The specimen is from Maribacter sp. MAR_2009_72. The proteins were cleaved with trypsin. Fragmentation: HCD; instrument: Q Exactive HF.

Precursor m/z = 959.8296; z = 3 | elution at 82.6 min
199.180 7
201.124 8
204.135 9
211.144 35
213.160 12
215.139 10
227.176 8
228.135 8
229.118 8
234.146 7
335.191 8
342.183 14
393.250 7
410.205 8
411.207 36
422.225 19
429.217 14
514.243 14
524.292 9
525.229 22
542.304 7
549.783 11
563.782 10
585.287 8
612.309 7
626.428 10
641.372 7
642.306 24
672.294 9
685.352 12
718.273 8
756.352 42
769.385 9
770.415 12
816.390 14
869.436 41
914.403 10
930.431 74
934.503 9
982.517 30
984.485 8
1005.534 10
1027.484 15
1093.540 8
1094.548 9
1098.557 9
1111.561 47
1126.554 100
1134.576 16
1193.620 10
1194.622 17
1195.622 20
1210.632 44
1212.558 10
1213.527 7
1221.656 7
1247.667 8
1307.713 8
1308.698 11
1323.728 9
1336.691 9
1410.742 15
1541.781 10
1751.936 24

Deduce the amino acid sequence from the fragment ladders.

The 3+ precursor at m/z 959.8296 corresponds to a neutral mass of 2876.467 Da.

y ions in order from the C-terminus, measured from water plus a proton (19.018):
y2 234.146: +215.128 = perhaps K + S (order unknown)
y3 335.191: +101.045 = T
y4 422.225: +87.034 = S
y5 585.287: +163.062 = Y
y6 642.306: +57.019 = G
y7 756.352: +114.046 = N
y8 869.436: +113.084 = L/I
y9 982.517: +113.081 = L/I
y10 1111.561: +129.044 = E
y11 1210.632: +99.071 = V
y12 1323.728: +113.096 = L/I
y13 1410.742: +87.014 = S
y14 1541.781: +131.039 = M
y16 1751.936: +210.155 = perhaps L/I + P (order unknown)
From the end of the y ladder to the whole peptide (MH+): 1125.54 = an unresolved gap

b-ion series, N-terminus onward, starting at 1.007 (a proton):
b2 213.160: +212.153 = perhaps L/I + V (order unknown)
b(n) 685.352: +472.192 = an unresolved gap
b(n) 816.390: +131.038 = M
b(n) 930.431: +114.041 = N
b(n) 1027.484: +97.053 = P
b(n) 1126.554: +99.070 = V
b(n) 1336.691: +210.137 = perhaps L/I + P (order unknown)

Together the steps give <gap 212.153><gap 472.192>MNPV<gap 210.137>MSLVELLNGYST<gap 215.128>, with each open stretch written as its mass. Mass does not tell L from I, so L stands for either.

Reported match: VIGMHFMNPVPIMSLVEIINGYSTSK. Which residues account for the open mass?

- VI: calculated 212.152, observed 212.153
- GMHF: calculated 472.189, observed 472.192
- PI: calculated 210.137, observed 210.137
- SK: calculated 215.127, observed 215.128
Its calculated mass is 2876.464 Da, and the precursor gives 2876.467.

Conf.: high
What each peak is: 234.146 = y2, 335.191 = y3, 422.225 = y4, 585.287 = y5, 642.306 = y6, 756.352 = y7, 869.436 = y8, 982.517 = y9, 1111.561 = y10, 1210.632 = y11, 1323.728 = y12, 1410.742 = y13, 1541.781 = y14, 1751.936 = y16, 213.160 = b2, 685.352 = b6, 816.390 = b7, 930.431 = b8, 1027.484 = b9, 514.243 = b9²⁺, 1126.554 = b10, 563.782 = b10²⁺, 612.309 = b11²⁺, 1336.691 = b12, 1093.540 = y10-H2O, 1094.548 = y10-NH3, 1193.620 = y11-NH3, 769.385 = b14-NH3²⁺, 1098.557 = a10, 1308.698 = a12, 199.180 = int(II-CO), 201.124 = int(SL), 211.144 = int(PI), 227.176 = int(II), 228.135 = int(IN), 229.118 = int(VE), 342.183 = int(PIM), 429.217 = int(PIMS), 542.304 = int(PIMSL), 641.372 = int(PIMSLV)